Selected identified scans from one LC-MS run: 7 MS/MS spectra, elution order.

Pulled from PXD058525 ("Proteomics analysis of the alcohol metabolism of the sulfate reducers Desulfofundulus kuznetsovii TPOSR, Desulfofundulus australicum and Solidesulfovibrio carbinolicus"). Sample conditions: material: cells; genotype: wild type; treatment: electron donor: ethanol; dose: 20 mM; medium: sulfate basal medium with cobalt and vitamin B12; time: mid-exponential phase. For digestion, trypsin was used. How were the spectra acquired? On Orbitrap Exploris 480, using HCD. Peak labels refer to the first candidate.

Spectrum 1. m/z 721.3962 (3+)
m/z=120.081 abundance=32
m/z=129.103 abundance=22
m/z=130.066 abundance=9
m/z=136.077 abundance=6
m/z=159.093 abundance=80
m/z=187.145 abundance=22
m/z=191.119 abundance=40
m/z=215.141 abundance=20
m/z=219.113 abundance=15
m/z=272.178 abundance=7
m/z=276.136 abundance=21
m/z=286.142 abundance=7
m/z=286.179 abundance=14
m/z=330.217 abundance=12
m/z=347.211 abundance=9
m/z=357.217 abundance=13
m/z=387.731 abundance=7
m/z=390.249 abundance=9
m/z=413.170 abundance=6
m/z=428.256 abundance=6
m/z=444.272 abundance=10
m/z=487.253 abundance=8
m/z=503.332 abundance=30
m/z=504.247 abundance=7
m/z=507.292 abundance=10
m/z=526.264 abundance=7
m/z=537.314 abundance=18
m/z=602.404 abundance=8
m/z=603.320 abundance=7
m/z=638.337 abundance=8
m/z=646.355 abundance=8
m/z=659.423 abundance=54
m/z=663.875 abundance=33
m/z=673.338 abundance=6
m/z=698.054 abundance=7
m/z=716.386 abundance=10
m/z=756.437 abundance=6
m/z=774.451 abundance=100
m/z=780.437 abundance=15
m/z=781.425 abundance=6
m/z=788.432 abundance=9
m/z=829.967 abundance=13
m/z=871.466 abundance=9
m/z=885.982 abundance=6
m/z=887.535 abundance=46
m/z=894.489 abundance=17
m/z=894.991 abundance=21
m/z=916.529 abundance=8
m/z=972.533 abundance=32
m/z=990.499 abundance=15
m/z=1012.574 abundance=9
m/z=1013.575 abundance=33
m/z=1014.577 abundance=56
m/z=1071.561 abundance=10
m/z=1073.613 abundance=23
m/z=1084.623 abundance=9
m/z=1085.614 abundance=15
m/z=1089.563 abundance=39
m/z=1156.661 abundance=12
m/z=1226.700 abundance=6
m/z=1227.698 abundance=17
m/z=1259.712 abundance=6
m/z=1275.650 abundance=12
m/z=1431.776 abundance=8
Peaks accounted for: 390.249 y3; 503.332 y4; 602.404 y5; 659.423 y6; 330.217 y6++; 774.451 y7; 387.731 y7++; 887.535 y8; 444.272 y8++; 1073.613 y9; 537.314 y9++; 1259.712 y11; 1431.776 y13; 716.386 y13++; 780.437 y14++; 829.967 y15++; 894.489 y16++; 972.533 y18++; 219.113 b2; 276.136 b3; 504.247 b5; 603.320 b6; 788.432 b8; 990.499 b10; 1089.563 b11; 1275.650 b12; 129.103 y1-H2O; 756.437 y7-H2O; 885.982 y16-NH3++; 1071.561 b11-H2O; 191.119 a2; 286.142 int GVE; 120.081 imm F; 159.093 imm W; 894.991 y16++ M+1
Likeliest peptide: AFGVEVKGDSVWLDGVLSRK
Reliability: firm
Modifications: none; Order taken from the database: A1-F2, S18-K20
Likely also present: TLAAAPDAVAAIIDK, charge 2, m/z 720.41; its peaks: 215.141 b2; 286.179 b3; 357.217 b4; 428.256 b5; 1012.574 y10

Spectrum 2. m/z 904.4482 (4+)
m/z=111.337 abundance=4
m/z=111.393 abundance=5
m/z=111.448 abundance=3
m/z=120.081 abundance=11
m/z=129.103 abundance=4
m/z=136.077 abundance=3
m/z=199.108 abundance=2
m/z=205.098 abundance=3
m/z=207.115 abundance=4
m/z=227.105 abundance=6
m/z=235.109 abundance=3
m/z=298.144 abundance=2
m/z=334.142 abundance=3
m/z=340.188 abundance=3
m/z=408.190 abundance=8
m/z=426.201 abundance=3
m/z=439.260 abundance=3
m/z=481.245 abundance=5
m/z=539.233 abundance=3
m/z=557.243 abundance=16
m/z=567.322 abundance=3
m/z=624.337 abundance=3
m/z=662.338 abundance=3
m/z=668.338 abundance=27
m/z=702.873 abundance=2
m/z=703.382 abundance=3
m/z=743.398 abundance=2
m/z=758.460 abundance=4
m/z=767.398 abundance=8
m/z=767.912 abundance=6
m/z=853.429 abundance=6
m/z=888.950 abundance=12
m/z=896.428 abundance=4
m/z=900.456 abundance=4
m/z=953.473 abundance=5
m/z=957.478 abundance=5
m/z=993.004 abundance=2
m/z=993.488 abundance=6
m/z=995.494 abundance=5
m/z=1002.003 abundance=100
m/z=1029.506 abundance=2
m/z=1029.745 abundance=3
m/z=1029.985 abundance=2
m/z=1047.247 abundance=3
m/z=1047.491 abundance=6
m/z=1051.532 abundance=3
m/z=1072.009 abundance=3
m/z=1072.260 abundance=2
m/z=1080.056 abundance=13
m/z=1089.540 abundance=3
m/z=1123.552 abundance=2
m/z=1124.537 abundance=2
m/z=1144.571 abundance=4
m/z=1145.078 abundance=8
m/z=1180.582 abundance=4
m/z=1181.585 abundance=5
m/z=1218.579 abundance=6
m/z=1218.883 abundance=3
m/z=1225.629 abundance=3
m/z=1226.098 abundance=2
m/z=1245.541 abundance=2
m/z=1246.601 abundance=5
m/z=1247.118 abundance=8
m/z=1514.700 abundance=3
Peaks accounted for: 758.460 y6; 702.873 y12++; 767.398 y13++; 853.429 y15++; 888.950 y16++; 953.473 y17++; 1002.003 y18++; 668.338 y18+++; 1051.532 y19++; 1080.056 y20++; 1144.571 y21++; 1246.601 y23++; 426.201 b5; 557.243 b6; 896.428 b9; 995.494 b10; 1123.552 b11; 1180.582 b12; 993.004 y18-H2O++; 993.488 y18-NH3++; 408.190 b5-H2O; 539.233 b6-H2O; 199.108 int PE-CO; 205.098 int GF; 227.105 int PE; 298.144 int PEA; 334.142 int GFE; 340.188 int PIE; 439.260 int PIEV; 624.337 int PIEVQG; 120.081 imm F; 1145.078 y21++ M+1; 1181.585 b12 M+1
Likeliest peptide: EAGPAMPIEVQGFEGVPEAGDEFVGVEDEKVARR
Reliability: good
Modifications: none; Order taken from the database: E1-A5, P7-E9, G20-D21, F23-D28, E29-R34

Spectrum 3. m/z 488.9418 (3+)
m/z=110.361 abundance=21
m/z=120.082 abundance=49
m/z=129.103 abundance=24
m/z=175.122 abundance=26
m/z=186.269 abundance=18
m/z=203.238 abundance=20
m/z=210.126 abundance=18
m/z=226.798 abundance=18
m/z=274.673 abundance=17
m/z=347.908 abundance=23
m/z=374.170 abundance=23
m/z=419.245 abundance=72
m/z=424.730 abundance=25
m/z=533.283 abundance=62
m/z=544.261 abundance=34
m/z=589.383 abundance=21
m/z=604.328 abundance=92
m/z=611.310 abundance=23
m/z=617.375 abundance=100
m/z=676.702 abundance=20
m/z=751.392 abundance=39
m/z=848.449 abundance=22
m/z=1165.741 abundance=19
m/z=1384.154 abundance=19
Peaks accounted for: 175.122 y1; 419.245 y3; 210.126 y3++; 533.283 y4; 604.328 y5; 751.392 y6; 848.449 y7; 424.730 y7++; 617.375 b5; 120.082 imm F
Likeliest peptide: KLVFEPFANPFR
Reliability: firm
Modifications: none; Order taken from the database: K1-E5, P10-F11

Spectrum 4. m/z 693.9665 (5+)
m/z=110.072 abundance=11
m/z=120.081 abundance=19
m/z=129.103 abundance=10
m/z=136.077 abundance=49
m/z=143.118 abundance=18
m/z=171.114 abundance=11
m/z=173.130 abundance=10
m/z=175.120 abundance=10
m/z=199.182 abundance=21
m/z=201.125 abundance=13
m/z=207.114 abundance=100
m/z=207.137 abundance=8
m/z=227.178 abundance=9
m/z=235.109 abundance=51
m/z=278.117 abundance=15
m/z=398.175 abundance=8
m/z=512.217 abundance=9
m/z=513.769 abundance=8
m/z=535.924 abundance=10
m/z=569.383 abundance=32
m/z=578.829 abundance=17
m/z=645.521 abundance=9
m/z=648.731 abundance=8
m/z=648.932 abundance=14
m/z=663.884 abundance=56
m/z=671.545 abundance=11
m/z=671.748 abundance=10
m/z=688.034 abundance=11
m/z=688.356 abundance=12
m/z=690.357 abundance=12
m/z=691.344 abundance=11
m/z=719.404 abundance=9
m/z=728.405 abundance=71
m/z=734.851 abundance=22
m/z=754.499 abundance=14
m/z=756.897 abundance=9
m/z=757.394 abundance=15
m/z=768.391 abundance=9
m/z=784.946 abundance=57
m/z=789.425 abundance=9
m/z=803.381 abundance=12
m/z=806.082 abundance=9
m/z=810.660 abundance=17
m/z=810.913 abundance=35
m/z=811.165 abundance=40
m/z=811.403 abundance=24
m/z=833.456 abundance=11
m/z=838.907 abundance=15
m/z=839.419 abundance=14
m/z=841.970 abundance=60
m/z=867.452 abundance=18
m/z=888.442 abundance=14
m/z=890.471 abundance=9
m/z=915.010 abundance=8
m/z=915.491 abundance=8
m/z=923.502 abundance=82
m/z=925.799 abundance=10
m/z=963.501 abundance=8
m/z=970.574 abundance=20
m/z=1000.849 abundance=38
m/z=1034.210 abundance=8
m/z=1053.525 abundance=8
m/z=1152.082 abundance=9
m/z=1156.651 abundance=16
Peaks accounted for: 175.120 y1; 691.344 y12++; 734.851 y13++; 803.381 y14++; 535.924 y14+++; 838.907 y15++; 888.442 y16++; 811.403 y22+++; 648.731 y29^5; 227.178 b2; 789.425 b14++; 199.182 a2; 690.357 precursor-H2O^5; 110.072 imm H; 120.081 imm F; 648.932 y29^5 M+1
Likeliest peptide: IISQHIADRTPFPTIVAHSFAEAEAAMTERR
Reliability: good
Modifications: none; Order taken from the database: S3-R9, T10-T14, F20-R30

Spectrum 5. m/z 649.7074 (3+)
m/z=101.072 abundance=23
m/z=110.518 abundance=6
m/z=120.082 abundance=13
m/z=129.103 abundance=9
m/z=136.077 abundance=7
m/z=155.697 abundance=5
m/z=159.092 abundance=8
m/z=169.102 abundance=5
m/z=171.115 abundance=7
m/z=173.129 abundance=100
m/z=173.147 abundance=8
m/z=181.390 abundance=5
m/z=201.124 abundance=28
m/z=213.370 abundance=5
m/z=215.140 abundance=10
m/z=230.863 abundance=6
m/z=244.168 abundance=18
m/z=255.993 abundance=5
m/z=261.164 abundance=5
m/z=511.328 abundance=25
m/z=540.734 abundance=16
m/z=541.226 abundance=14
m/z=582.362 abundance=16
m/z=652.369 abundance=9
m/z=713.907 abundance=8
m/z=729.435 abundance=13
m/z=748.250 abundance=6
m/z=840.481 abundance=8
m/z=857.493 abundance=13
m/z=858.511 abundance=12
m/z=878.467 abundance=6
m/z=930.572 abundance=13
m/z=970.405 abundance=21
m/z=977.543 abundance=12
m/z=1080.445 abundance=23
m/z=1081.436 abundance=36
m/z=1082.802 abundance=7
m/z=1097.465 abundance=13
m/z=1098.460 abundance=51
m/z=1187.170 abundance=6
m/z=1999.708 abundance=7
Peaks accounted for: 244.168 y2; 511.328 y5; 582.362 y6; 729.435 y7; 857.493 y8; 652.369 b7; 878.467 b9; 977.543 b10; 129.103 y1-H2O; 215.140 a2; 101.072 imm Q; 120.082 imm F
Likeliest peptide: EIGPIAAPEVIQFAPGLPK
Reliability: good
Modifications: none; Order taken from the database: E1-A7, P8-E9, P15-L17, P18-K19

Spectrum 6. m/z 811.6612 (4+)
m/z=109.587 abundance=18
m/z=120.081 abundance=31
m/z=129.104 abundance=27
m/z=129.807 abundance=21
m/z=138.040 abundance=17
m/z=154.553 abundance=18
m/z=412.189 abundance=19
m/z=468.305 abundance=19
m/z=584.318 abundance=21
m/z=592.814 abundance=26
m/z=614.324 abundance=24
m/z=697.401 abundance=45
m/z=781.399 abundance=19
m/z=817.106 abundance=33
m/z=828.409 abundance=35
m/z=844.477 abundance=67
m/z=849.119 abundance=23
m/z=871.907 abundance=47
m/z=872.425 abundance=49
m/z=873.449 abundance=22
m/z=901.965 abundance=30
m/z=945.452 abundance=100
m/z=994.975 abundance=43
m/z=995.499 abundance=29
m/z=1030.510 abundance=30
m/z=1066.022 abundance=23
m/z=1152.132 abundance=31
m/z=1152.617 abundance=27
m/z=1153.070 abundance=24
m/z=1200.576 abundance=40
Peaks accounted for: 828.409 y14++; 871.907 y15++; 945.452 y16++; 994.975 y17++; 1030.510 y18++; 1066.022 y19++; 1200.576 y22++; 584.318 b5; 697.401 b6; 844.477 b7; 592.814 b11++; 412.189 int PGDAA; 120.081 imm F
Likeliest peptide: RALENIFPGDAAVFSPEEMFVYGVDASRR
Reliability: good
Modifications: none; Order taken from the database: R1-N5, P8-D10, P16-R29

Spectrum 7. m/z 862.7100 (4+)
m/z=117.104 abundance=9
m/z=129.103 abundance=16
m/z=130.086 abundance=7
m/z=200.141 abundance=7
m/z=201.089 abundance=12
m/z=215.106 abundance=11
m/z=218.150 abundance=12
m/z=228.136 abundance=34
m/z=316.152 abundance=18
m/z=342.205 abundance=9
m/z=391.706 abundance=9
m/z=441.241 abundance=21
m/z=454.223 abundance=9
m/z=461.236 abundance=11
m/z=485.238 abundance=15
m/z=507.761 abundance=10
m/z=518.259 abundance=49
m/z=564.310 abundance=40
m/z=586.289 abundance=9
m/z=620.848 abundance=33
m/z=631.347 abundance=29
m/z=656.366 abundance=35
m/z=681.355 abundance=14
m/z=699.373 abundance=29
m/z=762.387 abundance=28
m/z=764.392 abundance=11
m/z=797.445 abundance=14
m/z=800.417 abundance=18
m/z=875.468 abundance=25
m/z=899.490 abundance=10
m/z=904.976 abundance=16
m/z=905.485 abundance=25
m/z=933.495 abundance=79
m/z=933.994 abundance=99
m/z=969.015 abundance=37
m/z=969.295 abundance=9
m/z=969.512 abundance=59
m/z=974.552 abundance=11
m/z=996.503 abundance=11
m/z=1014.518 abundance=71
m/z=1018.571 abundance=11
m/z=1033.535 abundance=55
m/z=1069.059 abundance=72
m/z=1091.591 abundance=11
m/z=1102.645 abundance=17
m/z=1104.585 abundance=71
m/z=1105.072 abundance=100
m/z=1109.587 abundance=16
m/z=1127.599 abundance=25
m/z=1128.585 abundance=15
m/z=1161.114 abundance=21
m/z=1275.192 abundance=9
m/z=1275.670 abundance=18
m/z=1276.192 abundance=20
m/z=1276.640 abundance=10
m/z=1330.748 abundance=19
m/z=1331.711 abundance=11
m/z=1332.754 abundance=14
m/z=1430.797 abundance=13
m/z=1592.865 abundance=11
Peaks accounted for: 218.150 y2; 461.236 y5; 518.259 y6; 631.347 y7; 762.387 y8; 875.468 y9; 974.552 y10; 1102.645 y11; 1330.748 y13; 1592.865 y15; 904.976 y17++; 933.495 y18++; 969.015 y19++; 1033.535 y20++; 1069.059 y21++; 1104.585 y22++; 1161.114 y23++; 1275.192 y25++; 228.136 b2; 485.238 b5; 586.289 b6; 699.373 b7; 800.417 b8; 899.490 b9; 1014.518 b10; 1127.599 b11; 129.103 y1-H2O; 130.086 y1-NH3; 681.355 b7-H2O; 996.503 b10-H2O; 1109.587 b11-H2O; 200.141 a2; 201.089 int AE; 215.106 int VD; 316.152 int TVD; 342.205 int DLL; 905.485 y17++ M+1; 933.994 y18++ M+1; 969.512 y19++ M+1
Likeliest peptide: VQEGATITVDLLAAEAGSEYVLDKVLMIGGGEAK
Reliability: firm
Modifications: none; Order taken from the database: V1-Q2, E3-A5, S18-E19, Y20-V21, L22-D23, G30-E32, A33-K34